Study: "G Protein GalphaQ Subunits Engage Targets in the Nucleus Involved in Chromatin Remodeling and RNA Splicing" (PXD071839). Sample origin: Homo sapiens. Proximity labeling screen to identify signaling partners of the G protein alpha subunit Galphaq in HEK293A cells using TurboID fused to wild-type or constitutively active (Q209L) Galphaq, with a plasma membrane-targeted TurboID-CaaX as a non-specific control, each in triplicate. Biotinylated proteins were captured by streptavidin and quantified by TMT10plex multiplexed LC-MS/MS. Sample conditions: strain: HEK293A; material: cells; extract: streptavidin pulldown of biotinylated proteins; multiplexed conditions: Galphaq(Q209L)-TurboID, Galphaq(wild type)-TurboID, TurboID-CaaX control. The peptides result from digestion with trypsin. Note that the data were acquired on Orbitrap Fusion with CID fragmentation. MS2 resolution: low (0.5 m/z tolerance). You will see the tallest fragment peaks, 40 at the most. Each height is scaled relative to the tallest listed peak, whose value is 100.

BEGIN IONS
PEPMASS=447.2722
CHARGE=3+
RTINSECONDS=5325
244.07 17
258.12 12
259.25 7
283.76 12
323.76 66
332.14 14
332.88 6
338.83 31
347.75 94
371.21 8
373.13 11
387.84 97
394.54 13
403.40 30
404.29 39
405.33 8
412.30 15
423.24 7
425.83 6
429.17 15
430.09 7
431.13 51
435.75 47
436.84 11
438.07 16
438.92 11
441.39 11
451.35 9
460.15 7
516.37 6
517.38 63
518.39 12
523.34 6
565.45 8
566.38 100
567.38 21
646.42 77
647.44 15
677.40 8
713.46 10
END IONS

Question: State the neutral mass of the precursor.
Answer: The calculation (m/z − 1.00728) × 3 returns 1338.795 Da.

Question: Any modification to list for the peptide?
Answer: Yes, modified as follows: a TMTpro tag on the N-terminus and a TMTpro tag on K7.

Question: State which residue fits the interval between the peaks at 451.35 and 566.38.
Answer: For a gap of 115.03, the match is aspartate (D), with residue mass 115.03.

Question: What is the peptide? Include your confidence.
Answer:
  (tmtpro)-VLEAGDK(tmtpro), 0.95

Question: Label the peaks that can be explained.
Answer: 283.76 y2++ | 347.75 y4++ | 387.84 b5++ | 403.40 y5-H2O++ | 404.29 b1 | 405.33 b1 isotope | 412.30 y5++ | 441.39 prec-H2O+++ | 451.35 y1 | 517.38 b2 | 518.39 b2 isotope | 566.38 y2 | 567.38 y2 isotope | 646.42 b3 | 647.44 b3 isotope

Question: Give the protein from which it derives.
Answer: Actin-binding LIM protein 1 (ABLIM1, O14639), residues 296 to 302.

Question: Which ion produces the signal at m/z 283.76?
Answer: The ion y2++ accounts for m/z 283.76: the last 2 residues (DK), charge 2+.